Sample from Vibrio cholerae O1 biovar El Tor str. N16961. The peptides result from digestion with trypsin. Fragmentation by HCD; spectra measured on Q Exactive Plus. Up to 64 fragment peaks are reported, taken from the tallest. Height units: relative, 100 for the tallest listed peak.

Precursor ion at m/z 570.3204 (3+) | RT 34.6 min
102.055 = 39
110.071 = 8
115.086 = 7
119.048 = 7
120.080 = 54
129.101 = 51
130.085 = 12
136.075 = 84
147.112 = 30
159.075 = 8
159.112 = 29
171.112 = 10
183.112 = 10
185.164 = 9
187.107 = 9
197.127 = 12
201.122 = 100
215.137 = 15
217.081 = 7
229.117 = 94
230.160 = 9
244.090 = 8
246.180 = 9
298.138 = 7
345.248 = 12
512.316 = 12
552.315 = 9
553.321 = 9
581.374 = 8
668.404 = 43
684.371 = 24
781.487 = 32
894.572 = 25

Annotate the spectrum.
102.06 → immonium E
110.07 → immonium H
129.10 → y1-18
130.09 → y1-17
147.11 → y1
159.08 → GT internal
171.11 → IG internal
201.12 → a2
229.12 → b2
244.09 → GEG internal
246.18 → y2
345.25 → y3
512.32 → y9^2
581.37 → y5
668.40 → y6
684.37 → y13^2
781.49 → y7
894.57 → y8

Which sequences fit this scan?
VEIGEGTELLSHVVVK (0.99)

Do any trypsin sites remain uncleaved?
Zero.